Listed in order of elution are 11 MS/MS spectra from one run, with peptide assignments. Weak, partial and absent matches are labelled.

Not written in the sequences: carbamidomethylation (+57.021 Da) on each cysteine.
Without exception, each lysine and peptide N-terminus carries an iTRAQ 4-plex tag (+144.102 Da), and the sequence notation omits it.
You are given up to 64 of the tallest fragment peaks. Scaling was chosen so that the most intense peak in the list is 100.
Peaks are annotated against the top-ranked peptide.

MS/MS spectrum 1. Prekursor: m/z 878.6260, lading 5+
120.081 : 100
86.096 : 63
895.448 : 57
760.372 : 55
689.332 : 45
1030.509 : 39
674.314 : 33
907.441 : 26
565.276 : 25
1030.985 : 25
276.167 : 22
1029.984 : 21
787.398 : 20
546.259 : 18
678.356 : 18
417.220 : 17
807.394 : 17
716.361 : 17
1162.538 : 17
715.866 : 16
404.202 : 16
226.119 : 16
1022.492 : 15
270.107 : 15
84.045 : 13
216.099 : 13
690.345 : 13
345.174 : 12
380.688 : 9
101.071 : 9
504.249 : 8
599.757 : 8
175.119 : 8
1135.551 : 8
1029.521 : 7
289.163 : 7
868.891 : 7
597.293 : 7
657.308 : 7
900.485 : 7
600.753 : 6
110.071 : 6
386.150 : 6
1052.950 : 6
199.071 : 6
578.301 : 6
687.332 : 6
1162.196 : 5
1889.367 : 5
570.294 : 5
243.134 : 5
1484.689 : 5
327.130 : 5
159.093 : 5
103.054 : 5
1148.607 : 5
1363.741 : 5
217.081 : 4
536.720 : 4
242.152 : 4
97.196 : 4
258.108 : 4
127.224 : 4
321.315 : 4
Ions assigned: 84.045: Imm-E-H2O | 86.096: Imm-L/I | 101.071: Imm-Q | 110.071: Imm-H | 120.081: Imm-F | 159.093: Imm-W | 175.119: y1 | 216.099: internal NT | 226.119: internal PQ | 242.152: internal QI | 270.107: internal PGD | 276.167: y2 | 386.150: internal PQC | 504.249: b4 | 597.293: y16^3 | 689.332: b6 | 715.866: y13^2 | 716.361: y13^2 iso1 | 760.372: b7 | 895.448: y16^2 | 907.441: b8 | 1029.984: y19^2
Top candidate: SNTGGQAFPQCVFDHWQILPGDPFDNSSRPSQVVAETR
ID confidence: low
Measured neutral mass: 4388.094 Da

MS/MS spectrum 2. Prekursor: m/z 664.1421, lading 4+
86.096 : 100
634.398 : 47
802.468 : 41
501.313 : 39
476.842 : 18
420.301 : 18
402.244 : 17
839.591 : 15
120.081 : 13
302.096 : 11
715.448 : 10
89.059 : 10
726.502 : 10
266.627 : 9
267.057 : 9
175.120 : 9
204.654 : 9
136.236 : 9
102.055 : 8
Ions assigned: 86.096: Imm-L/I | 102.055: Imm-E | 175.120: y1 | 302.096: internal DGE | 402.244: y3 | 420.301: b5^2 | 476.842: b6^2 | 501.313: y4 | 634.398: b9^2 | 715.448: y6 | 726.502: b4 | 802.468: y7 | 839.591: b5
Top candidate: KPLVIIAEDVDGEALSTLVLNR
ID confidence: fairly high
Mods: only the fixed ones; Formula: C113[13C]6H205N29[15N]2O36; Measured neutral mass: 2652.539 Da

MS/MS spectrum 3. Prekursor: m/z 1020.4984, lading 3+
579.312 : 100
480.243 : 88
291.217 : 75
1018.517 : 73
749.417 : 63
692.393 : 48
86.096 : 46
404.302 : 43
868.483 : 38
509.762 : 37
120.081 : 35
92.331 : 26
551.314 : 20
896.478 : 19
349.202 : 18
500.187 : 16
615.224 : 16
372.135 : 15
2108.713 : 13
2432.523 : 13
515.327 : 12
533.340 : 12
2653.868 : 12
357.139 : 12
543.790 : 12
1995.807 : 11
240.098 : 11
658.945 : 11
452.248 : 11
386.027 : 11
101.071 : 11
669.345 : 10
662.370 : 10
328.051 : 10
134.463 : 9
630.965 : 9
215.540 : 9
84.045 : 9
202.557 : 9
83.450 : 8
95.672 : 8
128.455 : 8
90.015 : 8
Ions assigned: 84.045: Imm-E-H2O | 86.096: Imm-L/I | 101.071: Imm-Q | 120.081: Imm-F | 291.217: y1 | 349.202: b2 | 357.139: internal PGSD | 372.135: internal PCN | 404.302: y2 | 452.248: a3 | 480.243: b3 | 509.762: y8^2 | 515.327: y3-H2O | 533.340: y3 | 551.314: a4 | 579.312: b4 | 615.224: internal PGSDEE | 692.393: b5 | 749.417: b6 | 896.478: b7 | 1018.517: y8
Top candidate: GFMVLGFPCNQFLEQEPGSDEEIK
ID confidence: fairly high
Mods: only the fixed ones; Formula: C131[13C]6H207N31[15N]2O42S2; Measured neutral mass: 3058.473 Da

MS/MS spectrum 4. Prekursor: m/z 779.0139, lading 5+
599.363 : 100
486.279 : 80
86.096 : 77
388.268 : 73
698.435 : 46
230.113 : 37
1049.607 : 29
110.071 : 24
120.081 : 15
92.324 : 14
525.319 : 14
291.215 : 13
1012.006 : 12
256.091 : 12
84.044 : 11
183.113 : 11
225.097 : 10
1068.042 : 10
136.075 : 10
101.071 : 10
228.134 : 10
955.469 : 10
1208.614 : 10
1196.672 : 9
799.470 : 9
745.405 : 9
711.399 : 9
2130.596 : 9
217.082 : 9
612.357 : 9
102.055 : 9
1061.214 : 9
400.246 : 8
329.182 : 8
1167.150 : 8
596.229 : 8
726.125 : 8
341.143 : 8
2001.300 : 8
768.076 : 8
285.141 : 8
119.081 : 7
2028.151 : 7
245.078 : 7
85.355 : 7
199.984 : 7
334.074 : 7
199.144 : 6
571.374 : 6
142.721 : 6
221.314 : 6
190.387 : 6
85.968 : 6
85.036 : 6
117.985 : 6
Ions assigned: 84.044: Imm-E-H2O | 86.096: Imm-L/I | 101.071: Imm-Q | 102.055: Imm-E | 110.071: Imm-H | 120.081: Imm-F | 199.144: internal VV | 217.082: internal TD | 225.097: internal SH | 228.134: internal NI | 230.113: internal QT | 245.078: internal DE | 291.215: y1 | 329.182: internal TQV | 388.268: y2 | 486.279: b4 | 525.319: y3 | 599.363: b5 | 612.357: y4 | 698.435: b6 | 745.405: y18^3 | 799.470: b7 | 1049.607: y8 | 1068.042: y17^2 | 1167.150: y19^2 | 1196.672: y9
Top candidate: AVGNIVTGTDEQTQVVLNCDVLSHFPNLLSHPK
ID confidence: fairly high
Mods: only the fixed ones; Formula: C165[13C]6H276N46[15N]2O53S; Measured neutral mass: 3890.033 Da

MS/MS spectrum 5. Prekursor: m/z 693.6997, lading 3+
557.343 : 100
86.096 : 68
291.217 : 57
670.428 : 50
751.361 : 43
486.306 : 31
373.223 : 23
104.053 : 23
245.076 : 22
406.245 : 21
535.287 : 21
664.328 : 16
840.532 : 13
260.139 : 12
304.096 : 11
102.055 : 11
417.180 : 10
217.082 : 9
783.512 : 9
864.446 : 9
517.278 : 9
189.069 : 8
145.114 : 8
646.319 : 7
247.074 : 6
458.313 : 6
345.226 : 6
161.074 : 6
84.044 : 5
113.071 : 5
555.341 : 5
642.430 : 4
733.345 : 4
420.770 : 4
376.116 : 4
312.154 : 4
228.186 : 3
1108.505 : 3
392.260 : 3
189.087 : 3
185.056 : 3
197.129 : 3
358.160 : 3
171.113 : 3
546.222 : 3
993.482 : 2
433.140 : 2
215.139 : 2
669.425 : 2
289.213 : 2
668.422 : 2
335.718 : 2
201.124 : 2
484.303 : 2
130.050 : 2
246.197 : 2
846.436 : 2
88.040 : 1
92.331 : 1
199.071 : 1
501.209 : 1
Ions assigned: 84.044: Imm-E-H2O | 86.096: Imm-L/I | 88.040: Imm-D | 102.055: Imm-E | 104.053: Imm-M | 161.074: internal GM-CO | 171.113: internal LG | 189.069: internal GM | 189.087: internal SE-CO | 199.071: internal SE-H2O | 201.124: internal LS | 217.082: internal SE | 245.076: internal DE | 247.074: internal MD | 260.139: b1 | 291.217: y1 | 304.096: internal GMD | 345.226: a2 | 358.160: internal DEL | 373.223: b2 | 376.116: internal MDE | 406.245: y2 | 417.180: internal LGMD | 433.140: internal GMDE | 458.313: a3 | 486.306: b3 | 517.278: y3-H2O | 535.287: y3 | 557.343: b4 | 642.430: a5 | 646.319: y4-H2O | 664.328: y4 | 670.428: b5 | 733.345: y5-H2O | 751.361: y5 | 783.512: b6 | 840.532: b7 | 846.436: y6-H2O | 864.446: y6 | 993.482: y7 | 1108.505: y8
Top candidate: DIIAILGMDELSEEDK
ID confidence: high
Mods: only the fixed ones; Formula: C84[13C]6H151N19[15N]2O32S; Measured neutral mass: 2078.077 Da

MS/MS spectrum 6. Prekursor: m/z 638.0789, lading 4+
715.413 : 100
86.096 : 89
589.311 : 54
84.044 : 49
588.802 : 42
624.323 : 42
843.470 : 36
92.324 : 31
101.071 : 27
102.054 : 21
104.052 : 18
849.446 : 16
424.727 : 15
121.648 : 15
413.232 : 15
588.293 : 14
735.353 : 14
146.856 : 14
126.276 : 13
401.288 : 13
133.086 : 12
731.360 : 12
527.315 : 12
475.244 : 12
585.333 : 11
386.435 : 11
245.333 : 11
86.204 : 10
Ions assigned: 84.044: Imm-E-H2O | 86.096: Imm-L/I | 101.071: Imm-Q | 102.054: Imm-E | 104.052: Imm-M | 401.288: y3 | 413.232: y8-H2O^2 | 424.727: b6^2 | 475.244: b7^2 | 588.293: b4 | 588.802: b9^2 | 624.323: b10^2 | 715.413: y7 | 735.353: b5 | 843.470: y8
Top candidate: RGDDFITLNAEQAMQGAADILR
ID confidence: fairly high
Mods: only the fixed ones; Formula: C105[13C]3H177N32[15N]O36S; Measured neutral mass: 2548.286 Da

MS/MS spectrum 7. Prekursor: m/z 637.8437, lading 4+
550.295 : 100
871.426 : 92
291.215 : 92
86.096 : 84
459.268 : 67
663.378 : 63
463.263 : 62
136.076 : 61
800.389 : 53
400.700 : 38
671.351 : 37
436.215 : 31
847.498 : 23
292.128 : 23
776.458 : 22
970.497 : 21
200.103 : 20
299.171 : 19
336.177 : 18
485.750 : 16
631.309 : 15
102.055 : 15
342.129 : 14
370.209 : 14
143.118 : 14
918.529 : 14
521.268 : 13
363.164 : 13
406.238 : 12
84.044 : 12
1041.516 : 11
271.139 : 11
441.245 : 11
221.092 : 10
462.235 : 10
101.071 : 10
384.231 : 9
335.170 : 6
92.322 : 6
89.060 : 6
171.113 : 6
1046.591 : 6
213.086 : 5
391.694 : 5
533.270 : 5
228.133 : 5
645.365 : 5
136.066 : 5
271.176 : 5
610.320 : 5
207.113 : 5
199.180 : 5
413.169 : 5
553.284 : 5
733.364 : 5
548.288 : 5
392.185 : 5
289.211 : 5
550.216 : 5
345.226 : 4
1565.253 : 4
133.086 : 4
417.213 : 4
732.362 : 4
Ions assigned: 84.044: Imm-E-H2O | 86.096: Imm-L/I | 101.071: Imm-Q | 102.055: Imm-E | 136.076: Imm-Y | 143.118: internal AV-CO | 171.113: internal AV | 200.103: internal QA | 213.086: internal PD | 221.092: internal YG | 228.133: internal IN | 271.139: internal QAA | 291.215: y1 | 292.128: internal AYG | 299.171: internal AVQ | 342.129: internal PDE | 345.226: b2 | 363.164: internal AYGA | 370.209: internal AAVQ | 406.238: y2 | 413.169: internal PDEA | 459.268: b3 | 463.263: y3 | 533.270: y4-NH3 | 550.295: y4 | 645.365: y5-H2O | 663.378: y5 | 671.351: b5 | 776.458: y6 | 800.389: b6 | 847.498: y7 | 871.426: b7 | 918.529: y8 | 970.497: b8 | 1046.591: y9
Top candidate: SINPDEAVAYGAAVQAAILSGDK
ID confidence: high
Mods: only the fixed ones; Formula: C106[13C]6H182N28[15N]2O37; Measured neutral mass: 2547.346 Da

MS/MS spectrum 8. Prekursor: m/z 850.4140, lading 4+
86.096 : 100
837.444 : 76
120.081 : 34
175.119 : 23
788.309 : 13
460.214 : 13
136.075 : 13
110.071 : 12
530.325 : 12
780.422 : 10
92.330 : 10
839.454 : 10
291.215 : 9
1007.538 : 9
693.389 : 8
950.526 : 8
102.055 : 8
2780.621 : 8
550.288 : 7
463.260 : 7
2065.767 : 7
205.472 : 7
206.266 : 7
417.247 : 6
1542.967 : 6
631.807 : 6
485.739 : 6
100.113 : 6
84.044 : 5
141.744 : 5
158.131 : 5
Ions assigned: 84.044: Imm-E-H2O | 86.096: Imm-L/I | 102.055: Imm-E | 110.071: Imm-H | 120.081: Imm-F | 136.075: Imm-Y | 175.119: y1 | 417.247: y3 | 460.214: b3 | 530.325: y4 | 693.389: y5 | 780.422: y6 | 788.309: b7-H2O | 837.444: y7 | 950.526: y8 | 1007.538: y9
Top candidate: EADGSDSLEGFVLCHSIAGGTGSGLGSYLLER
ID confidence: fairly high
Mods: only the fixed ones; Formula: C142[13C]3H228N39[15N]O52S; Measured neutral mass: 3397.627 Da

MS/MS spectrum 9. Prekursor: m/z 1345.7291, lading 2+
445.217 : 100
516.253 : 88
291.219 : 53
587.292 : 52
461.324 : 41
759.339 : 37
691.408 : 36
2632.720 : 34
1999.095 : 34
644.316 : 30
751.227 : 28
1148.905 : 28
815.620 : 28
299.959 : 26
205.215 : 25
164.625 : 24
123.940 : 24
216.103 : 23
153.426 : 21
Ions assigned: 291.219: y1 | 445.217: b3 | 461.324: y3 | 516.253: b4 | 587.292: b5 | 644.316: b6 | 691.408: y5 | 759.339: b7
Top candidate: ANDAAGDGTTTATVLAQAIITEGLK
ID confidence: fairly high
Mods: only the fixed ones; Formula: C109[13C]6H196N30[15N]2O41; Measured neutral mass: 2689.444 Da

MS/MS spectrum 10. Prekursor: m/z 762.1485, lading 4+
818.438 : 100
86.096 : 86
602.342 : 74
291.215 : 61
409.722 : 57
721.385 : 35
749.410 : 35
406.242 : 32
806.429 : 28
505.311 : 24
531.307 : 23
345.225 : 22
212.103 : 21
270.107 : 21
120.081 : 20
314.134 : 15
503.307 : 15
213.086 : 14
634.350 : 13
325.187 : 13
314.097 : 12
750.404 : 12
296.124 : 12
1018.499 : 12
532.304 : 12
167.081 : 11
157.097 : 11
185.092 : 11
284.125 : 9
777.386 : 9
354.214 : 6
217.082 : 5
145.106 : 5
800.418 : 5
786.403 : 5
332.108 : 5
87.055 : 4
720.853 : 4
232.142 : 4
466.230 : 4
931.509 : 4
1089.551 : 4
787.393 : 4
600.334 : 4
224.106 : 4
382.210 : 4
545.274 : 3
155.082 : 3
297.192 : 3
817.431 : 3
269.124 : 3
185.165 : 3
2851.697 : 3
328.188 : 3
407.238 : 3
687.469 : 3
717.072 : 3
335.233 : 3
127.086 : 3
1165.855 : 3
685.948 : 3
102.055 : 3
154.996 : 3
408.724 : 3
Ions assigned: 86.096: Imm-L/I | 87.055: Imm-N | 102.055: Imm-E | 120.081: Imm-F | 127.086: internal GP-CO | 155.082: internal GP | 157.097: internal PS-CO | 167.081: internal PS-H2O | 185.092: internal PS | 212.103: internal PN | 213.086: internal PD | 217.082: internal DT | 232.142: b1 | 269.124: internal GPN | 270.107: internal GPD | 284.125: internal PDA | 291.215: y1 | 296.124: internal PSE-H2O | 314.097: internal DDT-H2O | 314.134: internal PSE | 325.187: internal PNI | 328.188: internal LVD | 332.108: internal DDT | 345.225: b2 | 382.210: internal GPNI | 406.242: y2 | 409.722: y6^2 | 503.307: a3 | 505.311: y3 | 531.307: b3 | 602.342: b4 | 634.350: y4 | 721.385: y5 | 749.410: b5 | 800.418: y6-H2O | 806.429: b6 | 818.438: y6 | 931.509: y7 | 1018.499: b8 | 1089.551: b9
Top candidate: SIWAFGPDATGPNILVDDTLPSEVDK
ID confidence: high
Mods: only the fixed ones; Formula: C132[13C]6H213N31[15N]2O44; Measured neutral mass: 3044.565 Da

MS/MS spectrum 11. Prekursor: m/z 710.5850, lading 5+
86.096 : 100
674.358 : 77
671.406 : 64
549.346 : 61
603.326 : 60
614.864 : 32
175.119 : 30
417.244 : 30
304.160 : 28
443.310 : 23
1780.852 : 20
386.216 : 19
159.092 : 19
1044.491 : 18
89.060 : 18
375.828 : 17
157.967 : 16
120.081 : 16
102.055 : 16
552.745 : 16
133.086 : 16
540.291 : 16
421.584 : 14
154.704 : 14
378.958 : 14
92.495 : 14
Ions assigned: 86.096: Imm-L/I | 102.055: Imm-E | 159.092: Imm-W | 175.119: y1 | 304.160: y2 | 417.244: y3 | 443.310: b5^2 | 549.346: b7^2 | 603.326: y4 | 614.864: b8^2 | 671.406: b9^2 | 674.358: y5
Top candidate: LLLEKPDMLLLDEPTNHLDAESVAWLER
ID confidence: fairly high
Mods: only the fixed ones; Formula: C154[13C]6H258N38[15N]2O48S; Measured neutral mass: 3547.889 Da

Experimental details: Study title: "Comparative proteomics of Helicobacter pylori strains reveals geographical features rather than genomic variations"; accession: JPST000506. Experimental condition: organism: Helicobacter pylori. Cleavage enzyme: trypsin.